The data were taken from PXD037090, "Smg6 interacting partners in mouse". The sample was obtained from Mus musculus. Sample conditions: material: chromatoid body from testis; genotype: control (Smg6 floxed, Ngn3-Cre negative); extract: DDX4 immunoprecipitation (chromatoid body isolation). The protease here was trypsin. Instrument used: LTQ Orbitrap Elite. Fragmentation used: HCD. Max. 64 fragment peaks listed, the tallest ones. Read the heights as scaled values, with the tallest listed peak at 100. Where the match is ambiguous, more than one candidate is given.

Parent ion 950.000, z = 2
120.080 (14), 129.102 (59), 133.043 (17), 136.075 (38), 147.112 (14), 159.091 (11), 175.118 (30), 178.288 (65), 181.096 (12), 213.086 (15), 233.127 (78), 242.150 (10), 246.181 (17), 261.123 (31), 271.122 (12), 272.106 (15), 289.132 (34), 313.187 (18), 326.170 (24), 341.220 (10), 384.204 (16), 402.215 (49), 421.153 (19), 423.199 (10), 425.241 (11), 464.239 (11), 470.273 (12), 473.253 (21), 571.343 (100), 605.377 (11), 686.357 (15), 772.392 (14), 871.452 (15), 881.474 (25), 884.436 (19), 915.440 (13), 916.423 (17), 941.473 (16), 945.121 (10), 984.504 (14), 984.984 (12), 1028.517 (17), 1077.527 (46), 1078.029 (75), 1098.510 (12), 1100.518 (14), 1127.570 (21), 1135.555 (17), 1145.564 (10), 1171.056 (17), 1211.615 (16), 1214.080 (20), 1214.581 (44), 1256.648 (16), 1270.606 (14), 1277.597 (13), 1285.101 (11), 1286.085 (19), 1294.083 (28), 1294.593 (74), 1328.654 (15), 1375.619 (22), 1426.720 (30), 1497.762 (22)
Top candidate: C(cam)KLAGLEVLNDDPDLVK [0.99]
Modifications: carbamidomethylation on C1
Formula: C82H139N21O28S
Calculated mass: 1897.9819 Da
Bonds covered: 10 of 16
Protein: Tudor domain-containing protein 7 (Tdrd7, Q8K1H1)
Residues: 565-581
Explained peaks: 129.102 is y1-H2O; 133.043 is a1; 147.112 is y1; 242.150 is internal-LAG; 246.181 is y2; 271.122 is b2-H2O; 272.106 is b2-NH3; 289.132 is b2; 326.170 is internal-PDL; 384.204 is b3-H2O; 402.215 is b3; 425.241 is internal-PDLV; 473.253 is b4; 571.343 is y5; 772.392 is b7; 915.440 is y8; 941.473 is precursor-NH3^2; 1028.517 is y9; 1256.648 is y11; 1328.654 is b12; 1426.720 is y13; 1497.762 is y14